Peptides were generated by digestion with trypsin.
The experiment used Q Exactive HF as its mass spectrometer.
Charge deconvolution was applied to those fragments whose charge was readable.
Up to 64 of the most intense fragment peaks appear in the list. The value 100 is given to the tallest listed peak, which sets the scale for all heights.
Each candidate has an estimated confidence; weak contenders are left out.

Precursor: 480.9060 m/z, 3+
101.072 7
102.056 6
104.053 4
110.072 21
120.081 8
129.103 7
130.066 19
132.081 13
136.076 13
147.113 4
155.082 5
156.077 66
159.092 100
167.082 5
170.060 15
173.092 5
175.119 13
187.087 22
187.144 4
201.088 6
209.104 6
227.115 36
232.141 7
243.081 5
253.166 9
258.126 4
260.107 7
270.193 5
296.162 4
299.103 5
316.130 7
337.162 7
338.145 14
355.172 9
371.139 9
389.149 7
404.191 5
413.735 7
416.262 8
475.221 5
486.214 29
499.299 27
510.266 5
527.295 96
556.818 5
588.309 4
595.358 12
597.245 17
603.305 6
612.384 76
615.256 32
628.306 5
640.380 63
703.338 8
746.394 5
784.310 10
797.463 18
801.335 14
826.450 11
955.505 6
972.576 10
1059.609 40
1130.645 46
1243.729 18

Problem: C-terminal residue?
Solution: H, that is, histidine.

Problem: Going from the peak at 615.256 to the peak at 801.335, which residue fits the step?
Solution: Delta = 186.079; match: tryptophan (W) (residue mass 186.079).

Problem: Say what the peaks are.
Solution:
- y1, 156.077
- y2, 227.115
- y3, 355.172
- y4, 486.214
- y5, 615.256
- y6, 801.335
- b2, 270.193
- b4, 527.295
- b5, 640.380
- b6, 826.450
- b6^2, 413.735
- b7, 955.505
- y2-H2O, 209.104
- y3-H2O, 337.162
- y3-NH3, 338.145
- y5-H2O, 597.245
- y6-NH3, 784.310
- b2-NH3, 253.166
- b4-NH3, 510.266
- a4, 499.299
- a5, 612.384
- internal MQ, 260.107
- internal WE, 316.130
- internal EMQ-H2O, 371.139
- internal EMQ, 389.149
- Q immonium, 101.072
- E immonium, 102.056
- M immonium, 104.053
- H immonium, 110.072
- W immonium, 159.092

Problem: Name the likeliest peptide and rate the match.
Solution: LREQIWEMQAH (0.99)

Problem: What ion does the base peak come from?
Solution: Assignment for m/z 159.092: W immonium, i.e. the immonium ion of tryptophan.

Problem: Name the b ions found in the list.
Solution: b2, b4, b5, b6 and b7.